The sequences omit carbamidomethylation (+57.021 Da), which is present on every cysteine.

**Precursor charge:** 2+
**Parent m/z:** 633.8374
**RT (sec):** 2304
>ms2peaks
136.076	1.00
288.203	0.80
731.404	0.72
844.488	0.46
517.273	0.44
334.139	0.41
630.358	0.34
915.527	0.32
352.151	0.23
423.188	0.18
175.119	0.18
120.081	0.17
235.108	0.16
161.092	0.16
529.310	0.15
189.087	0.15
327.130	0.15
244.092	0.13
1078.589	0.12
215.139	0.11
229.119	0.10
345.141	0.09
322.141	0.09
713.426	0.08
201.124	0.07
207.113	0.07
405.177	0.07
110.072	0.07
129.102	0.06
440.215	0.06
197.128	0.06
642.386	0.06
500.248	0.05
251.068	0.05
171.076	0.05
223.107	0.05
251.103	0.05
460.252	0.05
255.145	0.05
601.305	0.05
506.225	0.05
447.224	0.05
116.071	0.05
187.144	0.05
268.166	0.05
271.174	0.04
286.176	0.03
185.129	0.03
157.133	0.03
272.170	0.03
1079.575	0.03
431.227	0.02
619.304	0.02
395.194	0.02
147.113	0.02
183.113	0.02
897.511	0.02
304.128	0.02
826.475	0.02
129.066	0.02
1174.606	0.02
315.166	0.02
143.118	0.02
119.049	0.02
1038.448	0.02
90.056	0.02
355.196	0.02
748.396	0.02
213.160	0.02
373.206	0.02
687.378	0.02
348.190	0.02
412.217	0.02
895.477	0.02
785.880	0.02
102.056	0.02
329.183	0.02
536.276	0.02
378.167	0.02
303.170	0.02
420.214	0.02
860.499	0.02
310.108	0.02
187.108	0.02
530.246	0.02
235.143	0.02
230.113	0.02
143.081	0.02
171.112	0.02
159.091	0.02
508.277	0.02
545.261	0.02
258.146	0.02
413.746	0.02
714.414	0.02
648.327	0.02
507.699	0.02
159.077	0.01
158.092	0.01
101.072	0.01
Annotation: 175.119: y1+ +R | 288.203: y2+ +I | 460.252: y4+ +GD | 517.273: y5+ +G | 630.358: y6+ +I | 731.404: y7+ +T | 844.488: y8+ +L | 915.527: y9+ +A | 1078.589: y10+ +Y | 189.087: b2+ +TS | 352.151: b3+ +Y | 423.188: b4+ +A | 536.276: b5+ +L | 158.092: y1-NH3+ | 271.174: y2-NH3+ | 500.248: y5-NH3+ | 826.475: y8-H2O+ | 413.746: y8-H2O++ | 897.511: y9-H2O+ | 171.076: b2-H2O+ | 334.139: b3-H2O+ | 405.177: b4-H2O+ | 619.304: b6-H2O+ | 161.092: a2+ | 395.194: a4+ | 508.277: a5+ | 143.118: int(IG-CO) | 157.133: int(AL-CO) | 171.112: int(IG) | 185.129: int(AL) | 187.144: int(LT-CO) | 197.128: int(LT-H2O) | 201.124: int(DI-CO) | 207.113: int(YA-CO) | 215.139: int(LT) | 223.107: int(SY-CO) | 229.119: int(DI) | 235.108: int(YA) | 251.103: int(SY) | 268.166: int(ALT-H2O) | 286.176: int(ALT) | 304.128: int(SYA-H2O) | 322.141: int(SYA) | 329.183: int(TIGG) | 348.190: int(YAL) | 136.076: immonium Y
Likeliest peptide: TSYALTIGGDIR
Confidence in the match: very high
Elemental formula: C55H91N15O19; Calculated monoisotopic mass: 1265.6616 Da; Error: -1.0 ppm; Matched intensity: 78%; Backbone bonds with an ion: 9 of 11; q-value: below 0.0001; Source protein: Uncharacterized protein (MXAN_1353, Q1DCL3); Residues the ladder does not order: T1-S2, G9-D10

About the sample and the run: Organism: Myxococcus xanthus DK 1622. Sample conditions: strain: DK1622 derivative. Peptides were generated by digestion with trypsin. Tandem mass spectra were obtained on Q Exactive.